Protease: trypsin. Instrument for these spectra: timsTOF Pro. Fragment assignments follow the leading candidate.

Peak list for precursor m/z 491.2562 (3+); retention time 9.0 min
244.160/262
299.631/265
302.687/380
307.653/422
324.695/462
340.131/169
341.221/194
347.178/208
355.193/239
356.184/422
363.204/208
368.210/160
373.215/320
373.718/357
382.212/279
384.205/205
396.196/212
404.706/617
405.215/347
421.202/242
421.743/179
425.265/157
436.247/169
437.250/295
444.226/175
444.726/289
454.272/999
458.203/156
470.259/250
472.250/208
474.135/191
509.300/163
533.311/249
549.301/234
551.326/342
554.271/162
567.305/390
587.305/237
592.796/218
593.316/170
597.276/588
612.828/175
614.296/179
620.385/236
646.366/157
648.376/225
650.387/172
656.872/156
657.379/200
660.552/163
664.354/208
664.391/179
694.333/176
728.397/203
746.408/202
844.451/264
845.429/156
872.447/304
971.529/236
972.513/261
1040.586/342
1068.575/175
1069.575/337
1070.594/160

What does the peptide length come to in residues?
13 amino acid residues.

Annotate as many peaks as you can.
y(2) (244.160); b(5)^2 (307.653); b(6)-18^2 (347.178); y(3)-18 (355.193); b(6)^2 (356.184); y(3) (373.215); b(7)-17^2 (396.196); b(7)^2 (404.706); int. PPPE (421.202); b(8)-18^2 (444.226); b(8)-17^2 (444.726); int. PVTR (454.272); b(4) (458.203); y(4) (470.259); y(5)-18 (549.301); int. PVTRP (551.326); y(5) (567.305); b(5)-17 (597.276); b(5) (614.296); y(6)-18 (646.366); int. PVTRPP (648.376); y(6) (664.354); b(6)-17 (694.333)

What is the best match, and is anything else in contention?
C[Carbamidomethyl]PVTRPPPPPEPK
ID confidence: 99%

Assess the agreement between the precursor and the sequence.
Theoretical m/z 491.2624; mass error -12.6 ppm.

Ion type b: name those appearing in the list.
b4, b5, b6 and b7.

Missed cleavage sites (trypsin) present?
It has none.